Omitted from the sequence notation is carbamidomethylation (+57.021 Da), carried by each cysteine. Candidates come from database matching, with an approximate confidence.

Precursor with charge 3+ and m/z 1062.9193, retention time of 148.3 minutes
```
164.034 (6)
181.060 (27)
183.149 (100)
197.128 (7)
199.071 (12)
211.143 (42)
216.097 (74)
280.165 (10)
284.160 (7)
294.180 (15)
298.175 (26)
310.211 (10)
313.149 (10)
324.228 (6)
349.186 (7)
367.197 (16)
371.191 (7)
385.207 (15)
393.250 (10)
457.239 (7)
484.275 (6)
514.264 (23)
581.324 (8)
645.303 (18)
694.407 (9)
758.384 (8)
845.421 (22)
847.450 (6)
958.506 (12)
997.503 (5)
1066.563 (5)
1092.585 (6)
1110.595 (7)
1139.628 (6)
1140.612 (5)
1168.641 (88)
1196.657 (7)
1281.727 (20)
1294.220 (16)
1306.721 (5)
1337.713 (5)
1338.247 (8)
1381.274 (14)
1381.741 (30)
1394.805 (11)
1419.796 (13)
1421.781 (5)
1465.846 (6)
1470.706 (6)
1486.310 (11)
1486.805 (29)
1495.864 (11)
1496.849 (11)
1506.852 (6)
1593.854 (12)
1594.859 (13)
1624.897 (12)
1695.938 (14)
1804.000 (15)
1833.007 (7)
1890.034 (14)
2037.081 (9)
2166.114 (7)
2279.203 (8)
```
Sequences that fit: {"SQPISSPVILQFGHAETLLPLLSLMGYFK": 0.99}
Elemental formula: C150H236N34O40S; Mass error: +5.1 ppm; Share of listed intensity explained: 72%; Bond coverage: 20 of 28; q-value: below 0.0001; Species: Homo sapiens; Order not shown by the fragments: S1-Q2, I4-S6, P7-I9, L10-Q11, P20-L21, F28-K29
Peak identities:
```
164.034 (6) unassigned
181.060 (27) unassigned
183.149 (100) int PI-CO
197.128 (7) int PV
199.071 (12) b2-NH3
211.143 (42) int PI
216.097 (74) b2
280.165 (10) int PIS-H2O
284.160 (7) int SPV
294.180 (15) y2
298.175 (26) int PIS
310.211 (10) int PVI
313.149 (10) b3
324.228 (6) int LLP
349.186 (7) unassigned
367.197 (16) unassigned
371.191 (7) int SSPV
385.207 (15) int PISS
393.250 (10) unassigned
457.239 (7) y3
484.275 (6) unassigned
514.264 (23) y4
581.324 (8) int PISSPV
645.303 (18) y5
694.407 (9) unassigned
758.384 (8) y6
845.421 (22) y7
847.450 (6) unassigned
958.506 (12) y8
997.503 (5) unassigned
1066.563 (5) unassigned
1092.585 (6) unassigned
1110.595 (7) unassigned
1139.628 (6) y20++
1140.612 (5) unassigned
1168.641 (88) y10
1196.657 (7) unassigned
1281.727 (20) y11
1294.220 (16) y23++
1306.721 (5) unassigned
1337.713 (5) unassigned
1338.247 (8) unassigned
1381.274 (14) unassigned
1381.741 (30) unassigned
1394.805 (11) y12
1419.796 (13) unassigned
1421.781 (5) unassigned
1465.846 (6) unassigned
1470.706 (6) unassigned
1486.310 (11) y27++
1486.805 (29) y27++ isotope
1495.864 (11) y13
1496.849 (11) unassigned
1506.852 (6) unassigned
1593.854 (12) p++
1594.859 (13) unassigned
1624.897 (12) y14
1695.938 (14) y15
1804.000 (15) unassigned
1833.007 (7) y16
1890.034 (14) y17
2037.081 (9) y18
2166.114 (7) unassigned
2279.203 (8) unassigned
```

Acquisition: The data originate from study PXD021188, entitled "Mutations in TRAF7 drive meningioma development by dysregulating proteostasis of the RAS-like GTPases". Source organism: Homo sapiens. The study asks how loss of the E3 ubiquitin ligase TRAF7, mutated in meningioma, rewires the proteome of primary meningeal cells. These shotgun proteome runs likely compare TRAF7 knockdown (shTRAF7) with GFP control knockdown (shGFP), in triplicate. Sample details: material: primary meningeal cells; extract: tryptic digest, total proteome. The protease here was trypsin. Acquisition instrument: Q Exactive HF.